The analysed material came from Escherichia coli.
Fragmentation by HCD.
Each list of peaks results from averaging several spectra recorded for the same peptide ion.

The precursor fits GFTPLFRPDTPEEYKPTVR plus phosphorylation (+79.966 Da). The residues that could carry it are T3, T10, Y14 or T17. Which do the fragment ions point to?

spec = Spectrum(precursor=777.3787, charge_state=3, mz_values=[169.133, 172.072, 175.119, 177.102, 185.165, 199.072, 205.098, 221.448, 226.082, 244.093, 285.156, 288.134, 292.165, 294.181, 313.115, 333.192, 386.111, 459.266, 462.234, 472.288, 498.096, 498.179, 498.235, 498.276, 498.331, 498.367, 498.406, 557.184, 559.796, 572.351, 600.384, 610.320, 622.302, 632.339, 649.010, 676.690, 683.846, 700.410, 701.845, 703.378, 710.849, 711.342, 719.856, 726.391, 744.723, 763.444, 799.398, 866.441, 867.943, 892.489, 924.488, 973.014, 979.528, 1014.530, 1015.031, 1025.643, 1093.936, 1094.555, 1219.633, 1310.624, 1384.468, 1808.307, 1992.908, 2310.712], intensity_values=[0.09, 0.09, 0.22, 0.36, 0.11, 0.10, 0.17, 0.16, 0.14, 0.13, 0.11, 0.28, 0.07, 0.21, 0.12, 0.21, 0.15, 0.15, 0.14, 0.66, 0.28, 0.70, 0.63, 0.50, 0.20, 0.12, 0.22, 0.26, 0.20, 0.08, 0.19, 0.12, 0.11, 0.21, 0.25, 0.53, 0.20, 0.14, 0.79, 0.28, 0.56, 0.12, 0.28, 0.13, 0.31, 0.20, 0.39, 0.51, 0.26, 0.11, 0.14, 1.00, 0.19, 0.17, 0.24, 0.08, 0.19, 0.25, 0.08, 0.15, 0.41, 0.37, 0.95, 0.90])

The site of modification is T3; the peptide is GFT(ph)PLFRPDTPEEYKPTVR. b3 at 386.111, y14²⁺ at 867.943 and y16²⁺ at 973.014 can be matched with the modification on T3, but not with it on T10. y6 at 763.444, y14²⁺ at 867.943 and y16²⁺ at 973.014 can be matched with the modification on T3, but not with it on Y14. Agreement with y4 at 472.288, y14²⁺ at 867.943 and y16²⁺ at 973.014 is found for T3 but not for T17.

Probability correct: 0.99
Fragment matches: 175.119 y1; 472.288 y4; 600.384 y5; 763.444 y6; 892.489 y7; 559.796 y9²⁺; 1219.633 y10; 610.320 y10²⁺; 867.943 y14²⁺; 924.488 y15²⁺; 973.014 y16²⁺; 649.010 y16³⁺; 205.098 b2; 386.111 b3; 1014.530 y17-H3PO4²⁺; 288.134 b3-H3PO4; 498.276 b5-H3PO4; 177.102 a2; 744.723 precursor-H3PO4³⁺; 726.391 int PLFRPD; 1015.031 y17-H3PO4²⁺ M+1